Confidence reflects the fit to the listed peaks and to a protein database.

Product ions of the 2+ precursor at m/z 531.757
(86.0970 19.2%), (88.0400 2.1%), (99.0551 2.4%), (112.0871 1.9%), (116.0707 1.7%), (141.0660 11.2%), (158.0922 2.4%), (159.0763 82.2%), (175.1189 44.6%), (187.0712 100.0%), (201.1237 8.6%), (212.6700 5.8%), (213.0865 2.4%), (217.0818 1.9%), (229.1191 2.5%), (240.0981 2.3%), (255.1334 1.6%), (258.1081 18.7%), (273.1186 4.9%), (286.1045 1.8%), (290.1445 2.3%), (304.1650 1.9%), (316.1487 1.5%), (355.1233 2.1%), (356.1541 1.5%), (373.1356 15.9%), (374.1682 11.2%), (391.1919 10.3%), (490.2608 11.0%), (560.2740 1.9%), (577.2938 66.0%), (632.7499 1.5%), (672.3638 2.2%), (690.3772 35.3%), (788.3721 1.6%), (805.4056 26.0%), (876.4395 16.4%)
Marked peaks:
175.1189: y_1 +R
290.1445: y_2 +D
391.1919: y_3 +T
490.2608: y_4 +V
577.2938: y_5 +S
690.3772: y_6 +I
805.4056: y_7 +D
876.4395: y_8 +A
187.0712: b_2 +DA
258.1081: b_3 +A
373.1356: b_4 +D
158.0922: y_1-NH3
273.1186: y_2-NH3
374.1682: y_3-NH3
672.3638: y_6-H2O
788.3721: y_7-NH3
240.0981: b_3-H2O
355.1233: b_4-H2O
88.0400: a_1
159.0763: a_2
201.1237: internal-IS
217.0818: internal-TD
229.1191: internal-DI
316.1487: internal-DIS
86.0970: L/I immonium
112.0871: R-NH3 immonium
Proposed sequence: DAADISVTDR [0.99]
Modifications: none; Formula: C42H71N13O19; Monoisotopic mass: 1061.4989 Da; Explained intensity: 94%; Bond coverage: 8 of 9; Precursor neutral mass: 1061.499 Da; Stretches of unproven order: D1-A2

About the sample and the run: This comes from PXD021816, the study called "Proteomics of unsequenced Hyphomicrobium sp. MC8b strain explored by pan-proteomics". Species of origin: Hyphomicrobium sp. MC8b. The sample: strain: MC8b; material: cells; medium: mineral minimal medium; time: exponential phase; genome: PRJEB40967. The peptides come from proteins digested with trypsin. Acquired on Q Exactive HF.